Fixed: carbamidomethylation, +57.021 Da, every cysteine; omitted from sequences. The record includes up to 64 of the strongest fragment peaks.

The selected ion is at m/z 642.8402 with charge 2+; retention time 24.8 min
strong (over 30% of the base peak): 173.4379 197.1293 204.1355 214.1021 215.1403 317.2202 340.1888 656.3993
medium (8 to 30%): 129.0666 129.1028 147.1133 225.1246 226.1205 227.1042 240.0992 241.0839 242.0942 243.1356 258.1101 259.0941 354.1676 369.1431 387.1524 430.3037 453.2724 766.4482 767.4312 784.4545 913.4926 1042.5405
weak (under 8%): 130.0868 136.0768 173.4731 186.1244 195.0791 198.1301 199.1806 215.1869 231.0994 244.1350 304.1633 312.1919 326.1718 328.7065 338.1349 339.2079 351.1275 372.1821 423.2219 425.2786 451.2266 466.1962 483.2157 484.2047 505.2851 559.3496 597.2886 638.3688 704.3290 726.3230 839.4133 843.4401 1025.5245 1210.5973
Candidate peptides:
- EIEEQPEIIGK 0.99
Precursor error: +3.9 ppm; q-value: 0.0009; From protein: Glutamine--fructose-6-phosphate aminotransferase [isomerizing] (glmS, D5RD94); Measured neutral mass: 1283.666 Da; Order not fixed by the main ion series: E1-I2
Ion assignments:
129.1028 y1-H2O
130.0868 y1-NH3
147.1133 y1
186.1244 y2-H2O
204.1355 y2
215.1403 a2
225.1246 b2-H2O
226.1205 QP internal
227.1042 PE internal
231.0994 EE-CO internal
240.0992 EQ-H2O internal
241.0839 EE-H2O internal
243.1356 b2
258.1101 EQ internal
259.0941 EE internal
317.2202 y3
328.7065 y6++
340.1888 PEI internal
354.1676 b3-H2O
369.1431 EEQ-H2O internal
372.1821 b3
387.1524 EEQ internal
430.3037 y4
453.2724 PEII internal
483.2157 b4-H2O
484.2047 EEQP internal
559.3496 y5
656.3993 y6
726.3230 b6
766.4482 y7-H2O
767.4312 y7-NH3
784.4545 y7
913.4926 y8
1025.5245 y9-NH3
1042.5405 y9

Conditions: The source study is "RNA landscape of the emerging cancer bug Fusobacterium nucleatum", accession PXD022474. Sample source (organism): Fusobacterium nucleatum subsp. nucleatum ATCC 23726. The study maps the RNA landscape of Fusobacterium nucleatum and tests the regulatory sRNA FoxI by proteomics. Total protein or outer membrane fractions were analysed from bacteria carrying an empty vector, a FoxI overexpression plasmid, or a plasmid expressing the mutant FoxI-3C, with a gel region of interest analysed. Conditions of this sample: strain: ATCC 23726. Proteolysis: trypsin. Tandem mass spectra were obtained on Orbitrap Fusion by means of HCD fragmentation.